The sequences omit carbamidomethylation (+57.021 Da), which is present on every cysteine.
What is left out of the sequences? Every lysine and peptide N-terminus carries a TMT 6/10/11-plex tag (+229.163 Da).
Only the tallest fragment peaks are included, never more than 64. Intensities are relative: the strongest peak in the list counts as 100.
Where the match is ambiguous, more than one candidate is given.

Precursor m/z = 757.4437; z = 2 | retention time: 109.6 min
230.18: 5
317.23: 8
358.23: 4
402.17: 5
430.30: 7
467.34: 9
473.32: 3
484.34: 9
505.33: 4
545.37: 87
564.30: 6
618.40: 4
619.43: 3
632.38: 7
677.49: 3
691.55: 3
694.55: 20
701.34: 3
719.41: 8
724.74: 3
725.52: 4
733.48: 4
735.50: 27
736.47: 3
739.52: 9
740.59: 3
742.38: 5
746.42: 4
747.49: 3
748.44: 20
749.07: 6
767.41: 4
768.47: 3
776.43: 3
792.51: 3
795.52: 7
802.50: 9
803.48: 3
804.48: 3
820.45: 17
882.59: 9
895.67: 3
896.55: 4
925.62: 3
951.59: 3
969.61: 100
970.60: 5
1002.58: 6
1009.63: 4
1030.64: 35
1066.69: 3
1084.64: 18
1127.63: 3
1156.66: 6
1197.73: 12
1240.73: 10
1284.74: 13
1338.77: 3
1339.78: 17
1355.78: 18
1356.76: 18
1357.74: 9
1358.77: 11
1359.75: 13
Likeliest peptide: SLDSSTPLPIVR
Conf.: 0.99
Other candidates: n/a
PTMs: only the fixed ones
Molecular formula: C64[13C]4H117N16[15N]O21
Monoisotopic mass: 1512.8714 Da
Error: +0.9 ppm
Order taken from the database: P7-L8
Peaks accounted for:
317.23,b1
430.30,b2
467.34,y4-NH3
484.34,y4
545.37,b3
632.38,b4
677.49,y6-NH3
691.55,a5
694.55,y6
701.34,b5-H2O
719.41,b5
748.44,parent-H2O²⁺
792.51,a6
795.52,y7
802.50,b6-H2O
803.48,b6-H2O+i
820.45,b6
882.59,y8
951.59,y9-H2O
969.61,y9
970.60,y9+i
1002.58,a8
1030.64,b8
1066.69,y10-H2O
1084.64,y10
1127.63,b9
1197.73,y11
1240.73,b10
1339.78,b11

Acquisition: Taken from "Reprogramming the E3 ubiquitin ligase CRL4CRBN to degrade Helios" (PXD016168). Organism(s): Homo sapiens. The sample: run type: fraction series; strain: Jurkat; material: cells; health: T-cell acute lymphoblastic leukemia cell line; time: 4 hours; tmt channels: vehicle (DMSO) x3, ALV1 1 µM, ALV2 1 µM; fraction: 7. The digesting enzyme was trypsin. Tandem mass spectra were obtained on Orbitrap Fusion Lumos by means of CID fragmentation. Low-resolution MS/MS; allow 0.5 m/z on fragment masses.